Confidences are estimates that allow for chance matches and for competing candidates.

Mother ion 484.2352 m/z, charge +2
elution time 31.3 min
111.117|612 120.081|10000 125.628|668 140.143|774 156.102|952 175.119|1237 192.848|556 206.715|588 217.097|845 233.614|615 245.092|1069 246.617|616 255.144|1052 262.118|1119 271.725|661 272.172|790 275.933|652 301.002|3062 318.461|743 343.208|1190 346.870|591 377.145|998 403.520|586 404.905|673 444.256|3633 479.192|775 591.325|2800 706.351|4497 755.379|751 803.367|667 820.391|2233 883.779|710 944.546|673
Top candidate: FNDFTAPR (99%)
Error: -0.1 ppm
Explained intensity: 66%
Bond coverage: 7 of 7
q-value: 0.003
Measured neutral mass: 966.456 Da
Stretches of unproven order: none
Matched peaks: 175.12 = y1, 272.17 = y2, 343.21 = y3, 444.26 = y4, 591.33 = y5, 706.35 = y6, 820.39 = y7, 262.12 = b2, 377.15 = b3, 255.14 = y2-NH3, 803.37 = y7-NH3, 245.09 = b2-NH3, 120.08 = immonium F

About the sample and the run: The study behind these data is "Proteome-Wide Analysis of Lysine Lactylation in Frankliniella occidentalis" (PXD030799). Organism(s): Frankliniella sp. BIOUG14947-G11. Sample details: material: whole insect; extract: anti-lactyllysine immunoaffinity enrichment. Digestion of the proteins employed trypsin. How were the spectra acquired? On Q Exactive HF, using HCD.